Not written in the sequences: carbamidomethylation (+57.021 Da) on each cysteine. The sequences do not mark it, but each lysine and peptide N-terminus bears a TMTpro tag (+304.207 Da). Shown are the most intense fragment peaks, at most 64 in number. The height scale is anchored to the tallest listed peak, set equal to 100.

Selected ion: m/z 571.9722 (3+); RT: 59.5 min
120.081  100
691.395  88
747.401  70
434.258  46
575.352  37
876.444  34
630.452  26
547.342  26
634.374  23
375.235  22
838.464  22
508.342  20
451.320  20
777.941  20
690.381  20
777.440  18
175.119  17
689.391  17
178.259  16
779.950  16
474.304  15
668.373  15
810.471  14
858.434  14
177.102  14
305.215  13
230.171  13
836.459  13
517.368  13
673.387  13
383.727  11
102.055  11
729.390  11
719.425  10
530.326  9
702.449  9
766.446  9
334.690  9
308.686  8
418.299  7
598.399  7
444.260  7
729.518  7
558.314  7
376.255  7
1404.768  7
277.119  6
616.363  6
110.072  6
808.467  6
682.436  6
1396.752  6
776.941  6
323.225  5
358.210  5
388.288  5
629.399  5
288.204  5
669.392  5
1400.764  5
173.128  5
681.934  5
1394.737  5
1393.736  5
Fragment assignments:
m/z 175.119: y1 +R
m/z 288.204: y2 +L
m/z 375.235: y3 +S
m/z 474.304: y4 +V
m/z 575.352: y5 +T
m/z 690.381: y6 +D
m/z 747.401: y7 +G
m/z 876.444: y8 +E
m/z 434.258: b1 +E
m/z 547.342: b2 +I
m/z 634.374: b3 +S
m/z 691.395: b4 +G
m/z 838.464: b5 +F
m/z 358.210: y3-NH3
m/z 729.390: y7-H2O
m/z 858.434: y8-H2O
m/z 616.363: b3-H2O
m/z 673.387: b4-H2O
m/z 810.471: a5
m/z 277.119: int. FE
m/z 102.055: imm. E
m/z 120.081: imm. F
m/z 305.215: whole tag
Best match: EISGFEGDTVSLR (99%)
Formula: C68[13C]7H121N17[15N]2O26; Matched intensity: 60%; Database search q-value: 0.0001; Species: Mus musculus; Neutral mass: 1712.895 Da; Residues the ladder does not order: none

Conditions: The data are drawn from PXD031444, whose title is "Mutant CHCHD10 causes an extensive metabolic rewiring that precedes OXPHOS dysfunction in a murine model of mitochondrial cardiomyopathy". The sample comes from Mus musculus. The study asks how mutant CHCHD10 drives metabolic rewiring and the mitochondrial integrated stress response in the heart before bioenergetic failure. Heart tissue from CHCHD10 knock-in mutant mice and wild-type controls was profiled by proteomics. Recorded for this sample: material: heart. The proteins underwent trypsin digestion. The instrument in this experiment was Orbitrap Fusion Lumos; ions were fragmented by HCD.